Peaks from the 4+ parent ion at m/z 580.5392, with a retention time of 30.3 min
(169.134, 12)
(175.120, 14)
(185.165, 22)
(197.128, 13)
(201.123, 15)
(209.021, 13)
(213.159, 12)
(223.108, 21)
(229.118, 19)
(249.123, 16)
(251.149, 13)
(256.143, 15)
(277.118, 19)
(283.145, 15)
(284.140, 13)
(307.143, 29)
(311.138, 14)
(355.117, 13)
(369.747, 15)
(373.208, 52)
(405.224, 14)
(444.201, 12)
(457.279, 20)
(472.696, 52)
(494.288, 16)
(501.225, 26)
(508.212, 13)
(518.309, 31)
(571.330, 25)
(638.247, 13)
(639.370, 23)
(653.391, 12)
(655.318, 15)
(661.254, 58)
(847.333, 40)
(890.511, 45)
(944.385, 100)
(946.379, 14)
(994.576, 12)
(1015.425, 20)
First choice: KAEKPVLVEFYAPWC(cam)GHC(cam)K (0.99)
Mods: carbamidomethylation on C15 and carbamidomethylation on C18
Calculated mass: 2318.1340 Da
Intensity explained: 68%
Protein: Protein disulfide-isomerase (M513_06612, A0A085N2H7)
Protein positions: 379-397
Protein's organism: Trichuris suis
Measured neutral mass: 2318.128 Da
Residues whose order the peaks leave open: K1-K4, P5-V6, L7-F10, C18-K19
Peak labels: 944.385 -> y7; 661.254 -> y5; 472.696 -> y7++; 847.333 -> y6; 307.143 -> y2; 501.225 -> y4; 571.330 -> b10++; 185.165 -> internal VL-CO; 1015.425 -> y8; 457.279 -> b4; 229.118 -> internal VE; 277.118 -> internal EF; 249.123 -> internal EF-CO; 283.145 -> internal FY-CO; 201.123 -> internal VE-CO; 256.143 -> internal PW-CO; 311.138 -> internal FY; 355.117 -> internal C(cam)GH; 508.212 -> y8++; 638.247 -> internal PWC(cam)GH; 284.140 -> internal PW; 197.128 -> internal PV; 213.159 -> internal VL; 169.134 -> internal PV-CO; 653.391 -> b6; 444.201 -> y3

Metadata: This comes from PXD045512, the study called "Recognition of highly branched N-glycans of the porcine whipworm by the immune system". The sample derives from Trichuris suis. SDS-PAGE band excised, reduced, alkylated, in-gel trypsin digestion; nano-LC on Acclaim PepMap C18 (25 cm) with acetonitrile/formic acid gradient; Q Exactive HF Orbitrap, positive mode, top-10 HCD data-dependent acquisition. Digestion was done with trypsin.